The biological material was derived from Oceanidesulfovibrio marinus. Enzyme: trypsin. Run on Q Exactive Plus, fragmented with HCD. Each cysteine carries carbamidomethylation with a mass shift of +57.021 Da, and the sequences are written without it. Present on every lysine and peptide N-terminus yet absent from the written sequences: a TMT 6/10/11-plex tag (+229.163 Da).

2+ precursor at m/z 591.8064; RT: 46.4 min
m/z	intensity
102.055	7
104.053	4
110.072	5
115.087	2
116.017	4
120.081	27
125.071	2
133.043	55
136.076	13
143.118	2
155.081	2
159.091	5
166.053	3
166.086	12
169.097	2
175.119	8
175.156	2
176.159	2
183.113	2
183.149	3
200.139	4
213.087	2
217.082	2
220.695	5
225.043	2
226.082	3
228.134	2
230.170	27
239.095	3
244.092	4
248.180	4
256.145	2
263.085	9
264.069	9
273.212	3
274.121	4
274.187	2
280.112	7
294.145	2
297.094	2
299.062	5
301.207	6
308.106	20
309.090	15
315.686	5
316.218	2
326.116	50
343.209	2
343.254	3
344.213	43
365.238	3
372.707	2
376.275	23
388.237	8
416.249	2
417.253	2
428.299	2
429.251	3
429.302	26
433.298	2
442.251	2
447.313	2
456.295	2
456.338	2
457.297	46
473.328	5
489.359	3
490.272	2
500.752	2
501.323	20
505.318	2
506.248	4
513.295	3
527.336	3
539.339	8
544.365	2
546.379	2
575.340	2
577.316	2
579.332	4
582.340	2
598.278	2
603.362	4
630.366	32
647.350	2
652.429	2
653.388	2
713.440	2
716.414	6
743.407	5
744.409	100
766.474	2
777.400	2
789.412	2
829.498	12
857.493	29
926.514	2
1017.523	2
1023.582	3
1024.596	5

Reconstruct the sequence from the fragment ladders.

Given a precursor m/z of 591.8064 and a charge of 2+, the neutral mass equals 1181.598 Da.

b ions: N-terminus first, starting mass one proton (1.007):
b1 301.207: +300.200 = A with the terminal +229.16
b2 388.237: +87.030 = S
b3 501.323: +113.086 = L/I
b4 630.366: +129.043 = E
b5 744.409: +114.043 = N
b6 857.493: +113.084 = L/I
b7 1017.523: +160.030 = C(+57.02)
Gap between the last b ion and the whole peptide (MH+, less water): 147.07 = F

The spectrum is assigned to ASLENICF, calculated mass 1181.595 Da. These steps cannot tell L from I.

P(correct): 99%
Peak identities: 166.086 y1 | 326.116 y2 | 301.207 b1 | 388.237 b2 | 501.323 b3 | 630.366 b4 | 744.409 b5 | 857.493 b6 | 1017.523 b7 | 308.106 y2-H2O | 273.212 a1 | 473.328 a3 | 716.414 a5 | 829.498 a6 | 102.055 Imm-E | 120.081 Imm-F | 133.043 Imm-C(cam) | 230.170 whole tag